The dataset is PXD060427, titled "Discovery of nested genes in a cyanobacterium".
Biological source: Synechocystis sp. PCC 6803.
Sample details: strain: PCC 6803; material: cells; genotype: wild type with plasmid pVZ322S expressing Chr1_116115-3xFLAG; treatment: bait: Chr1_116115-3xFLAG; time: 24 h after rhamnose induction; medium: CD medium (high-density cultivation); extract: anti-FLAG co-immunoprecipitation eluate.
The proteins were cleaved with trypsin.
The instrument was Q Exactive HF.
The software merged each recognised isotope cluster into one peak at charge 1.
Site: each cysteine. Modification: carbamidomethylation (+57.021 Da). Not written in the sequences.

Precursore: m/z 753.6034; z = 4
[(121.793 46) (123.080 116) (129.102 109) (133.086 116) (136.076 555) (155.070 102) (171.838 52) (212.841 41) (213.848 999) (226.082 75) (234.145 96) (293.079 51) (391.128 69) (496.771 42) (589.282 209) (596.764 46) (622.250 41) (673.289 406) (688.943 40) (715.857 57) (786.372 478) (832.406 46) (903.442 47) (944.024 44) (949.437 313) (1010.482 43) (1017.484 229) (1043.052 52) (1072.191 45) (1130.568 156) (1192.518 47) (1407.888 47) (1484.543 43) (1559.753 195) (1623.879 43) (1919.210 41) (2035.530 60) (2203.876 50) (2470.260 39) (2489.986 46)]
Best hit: TREGNDLYNEM(+15.99)IESNVINADKPEESK
Estimated probability: 0.90
Mass error: +0.6 ppm | Bond coverage: 12 of 25 | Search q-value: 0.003 | Organism: Synechocystis sp. | Observed mass: 3010.384 Da
Annotation: y_2 (234.15), y_5 (589.28), y_7 (832.41), y_8 (903.44), y_9 (1017.48), y_10 (1130.57), y_13^2 (715.86), y_14 (1559.75), b_6 (673.29), b_7 (786.37), b_8 (949.44), b_10 (1192.52), b_10^2 (596.76), y_1-H2O (129.10), int NEM(+15.99) (391.13), Y immonium (136.08)